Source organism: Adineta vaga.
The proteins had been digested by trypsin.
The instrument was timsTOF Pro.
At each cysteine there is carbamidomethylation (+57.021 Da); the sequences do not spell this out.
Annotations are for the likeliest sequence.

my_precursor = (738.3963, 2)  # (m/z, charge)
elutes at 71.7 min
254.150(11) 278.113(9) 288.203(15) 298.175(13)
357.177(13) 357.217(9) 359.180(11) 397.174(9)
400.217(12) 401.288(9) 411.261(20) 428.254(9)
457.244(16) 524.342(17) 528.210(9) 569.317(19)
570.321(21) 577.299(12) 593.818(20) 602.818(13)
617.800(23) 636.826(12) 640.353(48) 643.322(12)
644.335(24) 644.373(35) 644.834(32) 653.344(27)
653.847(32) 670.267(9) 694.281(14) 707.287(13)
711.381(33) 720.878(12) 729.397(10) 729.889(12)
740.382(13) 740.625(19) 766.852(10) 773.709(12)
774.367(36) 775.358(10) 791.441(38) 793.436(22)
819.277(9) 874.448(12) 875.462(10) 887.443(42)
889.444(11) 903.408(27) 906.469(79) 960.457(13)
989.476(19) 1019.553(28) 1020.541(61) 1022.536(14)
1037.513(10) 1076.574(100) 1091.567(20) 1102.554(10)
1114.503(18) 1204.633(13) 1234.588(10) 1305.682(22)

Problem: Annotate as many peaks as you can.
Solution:
254.150 b3-H2O
288.203 y2
357.177 int(NEI)
400.217 b4
401.288 y3
457.244 b5
570.321 b6
593.818 y10-H2O^2
602.818 y10^2
644.335 y11-H2O^2
644.373 y5
644.834 y11-NH3^2
653.344 y11^2
653.847 y11^2 M+1
729.397 prec-H2O^2
729.889 prec-NH3^2
791.441 y6
889.444 y7-NH3
906.469 y7
1019.553 y8
1076.574 y9
1204.633 y10
1305.682 y11

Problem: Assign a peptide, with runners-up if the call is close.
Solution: AVTQGLDFNEILR
Chance of being right: 99%

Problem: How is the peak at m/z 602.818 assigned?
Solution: You are looking at y10^2 at m/z 602.818, which corresponds to the last 10 residues (QGLDFNEILR), charge 2+.

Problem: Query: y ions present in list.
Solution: y2, y3, y5, y6, y7, y8, y9, y10 and y11.

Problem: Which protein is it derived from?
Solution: VWFA domain-containing protein (EDS130_LOCUS29753, A0A815CK01, Adineta ricciae), residues 409 to 421 (shared; other genes: 8).

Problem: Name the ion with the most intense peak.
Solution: m/z: 1076.574 | Ion: y9 | Description: the last 9 residues (GLDFNEILR), charge 1+